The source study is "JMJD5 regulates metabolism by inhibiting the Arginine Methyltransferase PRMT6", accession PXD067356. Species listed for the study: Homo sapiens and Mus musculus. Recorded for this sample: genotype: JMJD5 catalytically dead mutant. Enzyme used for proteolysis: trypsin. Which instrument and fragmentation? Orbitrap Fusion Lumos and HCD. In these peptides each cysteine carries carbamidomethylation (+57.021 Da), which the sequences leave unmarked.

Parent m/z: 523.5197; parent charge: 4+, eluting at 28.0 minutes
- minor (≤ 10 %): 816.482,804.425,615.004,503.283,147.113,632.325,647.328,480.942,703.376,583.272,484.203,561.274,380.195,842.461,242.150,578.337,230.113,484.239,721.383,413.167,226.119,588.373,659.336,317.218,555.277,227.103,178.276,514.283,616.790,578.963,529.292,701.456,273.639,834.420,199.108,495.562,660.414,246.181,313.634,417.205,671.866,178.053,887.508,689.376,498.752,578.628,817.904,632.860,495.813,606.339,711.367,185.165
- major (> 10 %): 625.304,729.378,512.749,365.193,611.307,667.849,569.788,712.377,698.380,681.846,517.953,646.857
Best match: RRWHEMAGPQLPEGEAVK
Confidence in the match: 99%
Mods: none; Formula: C91H143N29O26S; Error: +0.8 ppm; Matched intensity: 59%; Bonds covered: 10 of 17; Taxon: Homo sapiens; Neutral mass: 2090.050 Da
Ions assigned: y(1) +K (147.11), y(2) +V (246.18), y(3) +A (317.22), y(5) +GE (503.28), y(6) +E (632.33), y(7) +P (729.38), y(7)++ (365.19), y(8) +L (842.46), b(7)++ (484.24), b(8)++ +G (512.75), b(9)++ +P (561.27), b(10)++ +Q (625.30), b(10)+++ (417.21), b(11)++ +L (681.85), y(7)-H2O (711.37), b(10)-NH3++ (616.79), internal PE-CO (199.11), internal PQ (226.12), internal PE (227.10), internal QL (242.15), internal PEGE (413.17), internal PEGEA (484.20), internal PEGEAV (583.27)